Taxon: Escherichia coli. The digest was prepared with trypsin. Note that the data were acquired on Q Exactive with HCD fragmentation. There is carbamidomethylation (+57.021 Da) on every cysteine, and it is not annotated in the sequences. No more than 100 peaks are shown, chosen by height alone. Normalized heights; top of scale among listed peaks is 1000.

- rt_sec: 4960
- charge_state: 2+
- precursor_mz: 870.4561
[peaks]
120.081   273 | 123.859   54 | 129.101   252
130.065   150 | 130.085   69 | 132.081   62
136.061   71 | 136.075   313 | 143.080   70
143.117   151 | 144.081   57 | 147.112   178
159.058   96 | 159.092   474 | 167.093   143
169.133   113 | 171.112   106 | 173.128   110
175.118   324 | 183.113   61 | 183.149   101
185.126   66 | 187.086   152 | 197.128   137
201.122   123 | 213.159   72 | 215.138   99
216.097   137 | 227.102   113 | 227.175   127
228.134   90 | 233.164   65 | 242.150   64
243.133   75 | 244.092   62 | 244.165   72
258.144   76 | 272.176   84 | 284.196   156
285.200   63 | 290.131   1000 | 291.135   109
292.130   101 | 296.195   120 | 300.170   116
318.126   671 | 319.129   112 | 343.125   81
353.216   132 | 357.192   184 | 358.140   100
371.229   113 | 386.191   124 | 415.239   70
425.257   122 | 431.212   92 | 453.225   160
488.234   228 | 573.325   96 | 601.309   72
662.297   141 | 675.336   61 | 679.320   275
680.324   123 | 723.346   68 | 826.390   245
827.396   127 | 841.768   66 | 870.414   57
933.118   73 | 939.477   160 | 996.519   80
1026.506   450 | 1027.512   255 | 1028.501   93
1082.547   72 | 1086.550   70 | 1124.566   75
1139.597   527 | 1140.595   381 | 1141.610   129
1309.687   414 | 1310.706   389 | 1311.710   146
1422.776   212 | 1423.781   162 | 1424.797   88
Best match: MWIGIISLFPEMFR, probability 0.99
Modified residues: none | Elemental formula: C84H126N18O18S2 | Precursor mass error: +2.2 ppm | Matched intensity: 62% | Cleavages seen: 10 of 13 | Protein: tRNA (guanine-N(1)-)-methyltransferase (trmD, P0A875) | Taxon: Escherichia coli | Residues the ladder does not order: M1-W2, P10-E11, M12-F13
Peak assignments:
immonium F 120.081
int. IG-CO 143.117
immonium W 159.092
int. IG 171.112
int. IS-CO 173.128
y1 175.118
int. IS-H2O 183.113
int. IS 201.122
int. PE 227.102
int. II 227.175
int. WI-CO 272.176
int. IGI 284.196
int. IGI isotope 285.200
a2 290.131
a2 isotope 291.135
int. WI 300.170
b2 318.126
b2 isotope 319.129
int. WIG 357.192
int. PEM 358.140
int. GIIS 371.229
b3 431.212
y3 453.225
b4 488.234
b5 601.309
y5-NH3 662.297
y5 679.320
y5 isotope 680.324
y6 826.390
y6 isotope 827.396
y7 939.477
y8 1026.506
y8 isotope 1027.512
y9 1139.597
y9 isotope 1140.595
y11 1309.687
y12 1422.776
y12 isotope 1423.781